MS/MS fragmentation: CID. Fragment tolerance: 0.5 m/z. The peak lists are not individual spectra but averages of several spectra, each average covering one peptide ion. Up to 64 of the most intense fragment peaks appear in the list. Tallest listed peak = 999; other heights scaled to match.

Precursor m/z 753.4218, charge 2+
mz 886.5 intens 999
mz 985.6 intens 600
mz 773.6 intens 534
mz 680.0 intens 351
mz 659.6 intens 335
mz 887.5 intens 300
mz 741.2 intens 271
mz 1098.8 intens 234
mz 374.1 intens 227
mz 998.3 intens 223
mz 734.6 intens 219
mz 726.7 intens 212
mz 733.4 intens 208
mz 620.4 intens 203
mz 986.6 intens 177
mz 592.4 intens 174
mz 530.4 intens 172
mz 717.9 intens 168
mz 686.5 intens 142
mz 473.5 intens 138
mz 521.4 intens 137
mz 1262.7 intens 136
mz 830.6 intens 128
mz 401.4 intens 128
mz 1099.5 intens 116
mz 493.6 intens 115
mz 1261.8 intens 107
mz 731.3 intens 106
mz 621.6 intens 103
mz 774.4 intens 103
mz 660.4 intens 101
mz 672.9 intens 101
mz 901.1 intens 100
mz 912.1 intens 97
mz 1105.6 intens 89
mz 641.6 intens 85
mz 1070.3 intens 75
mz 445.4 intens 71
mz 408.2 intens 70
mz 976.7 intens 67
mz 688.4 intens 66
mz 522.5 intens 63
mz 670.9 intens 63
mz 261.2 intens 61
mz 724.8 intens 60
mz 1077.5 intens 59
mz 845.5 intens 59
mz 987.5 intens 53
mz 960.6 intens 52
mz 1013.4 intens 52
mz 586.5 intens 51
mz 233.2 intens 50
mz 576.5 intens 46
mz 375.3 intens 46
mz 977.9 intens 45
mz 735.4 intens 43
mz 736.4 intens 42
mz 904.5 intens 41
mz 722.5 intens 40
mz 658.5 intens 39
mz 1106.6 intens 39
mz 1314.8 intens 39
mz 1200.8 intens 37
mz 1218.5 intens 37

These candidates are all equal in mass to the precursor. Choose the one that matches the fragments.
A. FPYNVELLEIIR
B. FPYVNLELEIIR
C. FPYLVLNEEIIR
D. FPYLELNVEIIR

(C)

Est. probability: 0.99
Identified fragments:
- y3, 401.4
- b3, 408.2
- y8^2, 493.6
- b4, 521.4
- b4 13C, 522.5
- y4, 530.4
- a5, 592.4
- b5, 620.4
- b5 13C, 621.6
- y5, 659.6
- y5 13C, 660.4
- y11^2, 680.0
- b6, 733.4
- y6, 773.6
- y6 13C, 774.4
- b7-NH3, 830.6
- y7, 886.5
- y7 13C, 887.5
- b8, 976.7
- y8, 985.6
- y8 13C, 986.6
- y9, 1098.8
- b9, 1105.6
- b9 13C, 1106.6
- b10-H2O, 1200.8
- y10, 1261.8
- b11-NH3, 1314.8